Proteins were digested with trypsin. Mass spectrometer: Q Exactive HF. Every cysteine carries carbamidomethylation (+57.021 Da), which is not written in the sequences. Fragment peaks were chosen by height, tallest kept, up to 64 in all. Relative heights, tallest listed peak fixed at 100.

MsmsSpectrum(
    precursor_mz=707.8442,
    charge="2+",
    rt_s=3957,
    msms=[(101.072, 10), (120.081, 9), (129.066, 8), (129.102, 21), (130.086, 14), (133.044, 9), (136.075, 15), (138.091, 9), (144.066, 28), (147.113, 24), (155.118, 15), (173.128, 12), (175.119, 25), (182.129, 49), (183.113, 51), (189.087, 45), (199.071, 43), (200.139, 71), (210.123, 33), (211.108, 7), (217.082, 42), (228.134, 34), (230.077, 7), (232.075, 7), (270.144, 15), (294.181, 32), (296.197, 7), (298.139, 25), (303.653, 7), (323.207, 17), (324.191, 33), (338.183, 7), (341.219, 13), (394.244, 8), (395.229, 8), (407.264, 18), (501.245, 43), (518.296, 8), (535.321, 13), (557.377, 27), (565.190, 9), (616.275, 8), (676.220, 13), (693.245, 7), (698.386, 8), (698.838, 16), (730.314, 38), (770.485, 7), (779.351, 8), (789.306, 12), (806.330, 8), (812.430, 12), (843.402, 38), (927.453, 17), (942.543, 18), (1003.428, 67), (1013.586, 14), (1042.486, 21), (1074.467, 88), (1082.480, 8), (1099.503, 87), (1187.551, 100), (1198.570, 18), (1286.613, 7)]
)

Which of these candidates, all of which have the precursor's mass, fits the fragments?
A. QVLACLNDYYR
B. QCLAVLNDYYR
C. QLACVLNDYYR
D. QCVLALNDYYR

Candidate A, QVLACLNDYYR. Series b and y, matched ions: 12 for A, 7 for B, 7 for C and 7 for D.

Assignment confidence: confident
Labelled peaks:
175.119 → y1+
338.183 → y2+
501.245 → y3+
616.275 → y4+
730.314 → y5+
843.402 → y6+
1003.428 → y7+
1074.467 → y8+
1187.551 → y9+
1286.613 → y10+
228.134 → b2+
341.219 → b3+
210.123 → b2-H2O+
211.108 → b2-NH3+
323.207 → b3-H2O+
324.191 → b3-NH3+
394.244 → b4-H2O+
395.229 → b4-NH3+
101.072 → a1+
200.139 → a2+
698.838 → parent-H2O++
230.077 → ND internal
232.075 → AC internal
133.044 → immonium C(cam)
136.075 → immonium Y
Probable second peptide in the scan: DTVGDDNYQIFK (2+, m/z 707.83): y1+ 147.113, b2+ 217.082, y2+ 294.181, y3+ 407.264, y4+ 535.321, y5+ 698.386, y6+ 812.430, y7+ 927.453, y8+ 1042.486, y9+ 1099.503, y10+ 1198.570